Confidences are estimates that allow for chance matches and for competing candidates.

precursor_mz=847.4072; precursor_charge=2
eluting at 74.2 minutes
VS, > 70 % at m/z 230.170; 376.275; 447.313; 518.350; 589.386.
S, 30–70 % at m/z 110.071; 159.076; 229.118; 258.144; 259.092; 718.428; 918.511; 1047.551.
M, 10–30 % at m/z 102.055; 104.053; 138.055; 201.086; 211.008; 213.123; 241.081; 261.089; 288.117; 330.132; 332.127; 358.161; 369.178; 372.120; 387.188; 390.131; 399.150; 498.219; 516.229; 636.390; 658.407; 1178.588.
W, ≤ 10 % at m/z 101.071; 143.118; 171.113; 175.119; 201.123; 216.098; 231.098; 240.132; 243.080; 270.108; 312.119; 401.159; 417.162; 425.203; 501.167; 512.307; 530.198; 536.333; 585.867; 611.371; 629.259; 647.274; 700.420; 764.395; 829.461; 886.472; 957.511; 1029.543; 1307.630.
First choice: SAVEEMEAEEAAAK(tmt), near certain
Mods: a TMT 6/10/11-plex tag on K14
Chemical formula: C67[13C]4H117N16[15N]O28S
Monoisotopic mass: 1692.8079 Da
Precursor mass error: -4.8 ppm
Intensity explained: 80%
Bond coverage: 11 of 13
Measured neutral mass: 1692.800 Da
Residues the ladder does not order: S1-A2, A8-E9
Peak labels:
immonium E 102.055
immonium M 104.053
internal AV-CO 143.118
b2 159.076
internal AV 171.113
internal EA 201.086
internal VE-CO 201.123
internal VE 229.118
whole tag 230.170
internal EE-CO 231.098
b3-H2O 240.132
internal EE-H2O 241.081
internal EM-H2O 243.080
b3 258.144
internal EE 259.092
internal EM 261.089
internal MEA 332.127
internal VEE 358.161
b4-H2O 369.178
internal EEM-H2O 372.120
y1 376.275
b4 387.188
internal EEM 390.131
y2 447.313
b5-H2O 498.219
b5 516.229
y3 518.350
y4 589.386
b6-H2O 629.259
b6 647.274
y5-H2O 700.420
y5 718.428
y6-H2O 829.461
y7 918.511
y8-H2O 1029.543
y8 1047.551
y9 1178.588
y10 1307.630

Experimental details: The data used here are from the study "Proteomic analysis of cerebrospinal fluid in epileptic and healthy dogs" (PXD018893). The sample was prepared from Canis lupus familiaris. Experimental condition: material: cerebrospinal fluid. Digestion: trypsin. The instrument was Q Exactive Plus.